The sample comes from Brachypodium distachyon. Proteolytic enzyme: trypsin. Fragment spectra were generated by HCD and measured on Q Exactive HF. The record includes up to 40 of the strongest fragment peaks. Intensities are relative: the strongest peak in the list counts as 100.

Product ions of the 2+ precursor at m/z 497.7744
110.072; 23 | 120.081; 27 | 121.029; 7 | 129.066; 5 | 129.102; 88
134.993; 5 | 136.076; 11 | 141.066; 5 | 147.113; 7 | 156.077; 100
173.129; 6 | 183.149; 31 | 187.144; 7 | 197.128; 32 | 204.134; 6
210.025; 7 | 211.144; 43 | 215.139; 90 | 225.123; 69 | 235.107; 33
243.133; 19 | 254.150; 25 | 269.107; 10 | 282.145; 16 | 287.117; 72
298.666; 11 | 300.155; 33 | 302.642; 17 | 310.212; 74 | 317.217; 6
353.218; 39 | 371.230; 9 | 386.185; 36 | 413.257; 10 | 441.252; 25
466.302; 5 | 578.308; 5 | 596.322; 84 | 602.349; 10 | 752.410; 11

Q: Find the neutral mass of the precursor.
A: 993.534 Da, i.e. (m/z − 1.00728) × 2.

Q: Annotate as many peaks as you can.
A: imm(H) at 110.072 | y1 at 156.077 | internal-PI-CO at 183.149 | internal-VP at 197.128 | internal-PI at 211.144 | a2 at 215.139 | b2-H2O at 225.123 | b2 at 243.133 | internal-GVP at 254.150 | y2-H2O at 269.107 | b3-H2O at 282.145 | y2 at 287.117 | y5^2 at 298.666 | b3 at 300.155 | internal-VPI at 310.212 | y3 at 386.185 | internal-PIVM at 441.252 | y5 at 596.322 | y7 at 752.410

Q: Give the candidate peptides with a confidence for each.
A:
1. ELGVPIVMH	near certain

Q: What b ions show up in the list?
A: b2 and b3.